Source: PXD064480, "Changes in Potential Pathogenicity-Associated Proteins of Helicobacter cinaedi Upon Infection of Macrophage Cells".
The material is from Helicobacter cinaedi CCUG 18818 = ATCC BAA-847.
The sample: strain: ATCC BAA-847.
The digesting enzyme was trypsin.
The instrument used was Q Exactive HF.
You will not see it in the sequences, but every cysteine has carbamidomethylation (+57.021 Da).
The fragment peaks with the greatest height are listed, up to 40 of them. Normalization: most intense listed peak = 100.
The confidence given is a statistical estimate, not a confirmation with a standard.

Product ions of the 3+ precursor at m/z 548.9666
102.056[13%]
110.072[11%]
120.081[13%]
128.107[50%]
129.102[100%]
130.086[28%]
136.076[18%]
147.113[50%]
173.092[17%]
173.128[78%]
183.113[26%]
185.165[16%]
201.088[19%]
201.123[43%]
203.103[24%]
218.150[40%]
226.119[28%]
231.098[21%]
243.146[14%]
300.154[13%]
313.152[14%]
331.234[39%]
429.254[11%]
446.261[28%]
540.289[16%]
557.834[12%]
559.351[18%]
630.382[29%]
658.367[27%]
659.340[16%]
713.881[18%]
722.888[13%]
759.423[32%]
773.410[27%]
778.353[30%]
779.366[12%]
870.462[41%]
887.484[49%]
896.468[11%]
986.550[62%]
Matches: {"VTESNKVQEALDLAK": "99%"}
Modified residues: none; Elemental formula: C70H121N19O26; Error: +3.0 ppm; Protein: Alanine--tRNA ligase (alaS, A0AAI8QHM3); Location: 969-983; Order not shown by the fragments: S4-N5
Annotated peaks:
* 129.102 = y1-18
* 173.128 = a2
* 986.550 = y9
* 147.113 = y1
* 887.484 = y8
* 201.123 = b2
* 870.462 = y8-17
* 218.150 = y2
* 331.234 = y3
* 759.423 = y7
* 630.382 = y6
* 130.086 = y1-17
* 446.261 = y4
* 773.410 = y14(2+)
* 658.367 = y12(2+)
* 183.113 = b2-18
* 203.103 = int TE-28
* 231.098 = int TE
* 201.088 = int EA
* 713.881 = y13-18(2+)
* 559.351 = y5
* 173.092 = int EA-28
* 659.340 = b6
* 243.146 = int NK
* 300.154 = int ALD
* 722.888 = y13(2+)
* 102.056 = immonium E
* 557.834 = y10(2+)